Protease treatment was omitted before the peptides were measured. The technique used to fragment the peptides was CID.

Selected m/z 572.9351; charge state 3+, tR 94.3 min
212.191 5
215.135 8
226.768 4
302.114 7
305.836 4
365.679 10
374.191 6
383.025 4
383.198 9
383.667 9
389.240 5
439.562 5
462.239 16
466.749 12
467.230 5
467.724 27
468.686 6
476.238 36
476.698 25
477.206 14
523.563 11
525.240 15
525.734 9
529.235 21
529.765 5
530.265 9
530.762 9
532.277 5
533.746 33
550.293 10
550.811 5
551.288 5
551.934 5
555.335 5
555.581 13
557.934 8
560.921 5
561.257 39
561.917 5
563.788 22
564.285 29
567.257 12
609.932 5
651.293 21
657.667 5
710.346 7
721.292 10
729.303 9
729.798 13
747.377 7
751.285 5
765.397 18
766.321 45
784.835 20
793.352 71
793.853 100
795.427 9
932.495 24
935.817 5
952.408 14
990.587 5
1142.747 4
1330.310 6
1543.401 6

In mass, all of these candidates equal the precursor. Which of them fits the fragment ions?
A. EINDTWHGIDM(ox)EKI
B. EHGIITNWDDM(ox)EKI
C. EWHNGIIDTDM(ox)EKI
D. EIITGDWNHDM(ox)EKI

EHGIITNWDDM(ox)EKI, option B.

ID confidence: 99%
What each peak is:
389.240: y3
651.293: y5
766.321: y6
383.667: y6(2+)
952.408: y7
550.293: b5
765.397: b7
383.198: b7(2+)
476.238: b8(2+)
533.746: b9(2+)
729.303: b12(2+)
793.352: b13(2+)
532.277: b5-H2O
747.377: b7-H2O
374.191: b7-H2O(2+)
467.230: b8-H2O(2+)
467.724: b8-NH3(2+)
525.240: b9-NH3(2+)
784.835: b13-NH3(2+)
567.257: precursor-NH3(3+)
302.114: int. WD
729.798: b12(2+) 13C
793.853: b13(2+) 13C